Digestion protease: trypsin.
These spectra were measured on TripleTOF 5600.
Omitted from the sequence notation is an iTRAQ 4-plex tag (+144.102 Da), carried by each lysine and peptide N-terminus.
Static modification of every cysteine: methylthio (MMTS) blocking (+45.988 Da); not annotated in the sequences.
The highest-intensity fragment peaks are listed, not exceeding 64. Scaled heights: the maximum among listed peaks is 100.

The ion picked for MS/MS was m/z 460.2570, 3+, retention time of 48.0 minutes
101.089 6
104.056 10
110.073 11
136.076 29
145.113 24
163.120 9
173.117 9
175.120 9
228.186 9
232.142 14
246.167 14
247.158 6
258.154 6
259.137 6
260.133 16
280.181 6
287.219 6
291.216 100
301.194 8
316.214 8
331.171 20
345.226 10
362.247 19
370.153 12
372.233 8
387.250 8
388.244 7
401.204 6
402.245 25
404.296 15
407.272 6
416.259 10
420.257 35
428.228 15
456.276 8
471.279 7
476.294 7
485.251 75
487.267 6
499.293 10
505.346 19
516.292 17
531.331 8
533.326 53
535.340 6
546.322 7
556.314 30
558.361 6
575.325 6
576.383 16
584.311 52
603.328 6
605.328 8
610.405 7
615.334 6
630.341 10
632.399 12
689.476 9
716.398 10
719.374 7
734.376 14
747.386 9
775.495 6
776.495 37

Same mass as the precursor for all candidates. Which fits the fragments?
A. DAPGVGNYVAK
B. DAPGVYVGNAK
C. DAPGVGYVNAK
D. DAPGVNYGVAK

Final answer: B, DAPGVYVGNAK.

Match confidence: 99%
Peak identities:
- imm. Y, 136.076
- y_2-NH3++, 173.117
- a_1, 232.142
- b_1, 260.133
- y_1, 291.216
- b_2, 331.171
- y_2-NH3, 345.226
- y_2, 362.247
- b_3, 428.228
- y_3, 476.294
- b_4, 485.251
- y_4-NH3, 516.292
- y_4, 533.326
- b_5, 584.311
- b_6, 747.386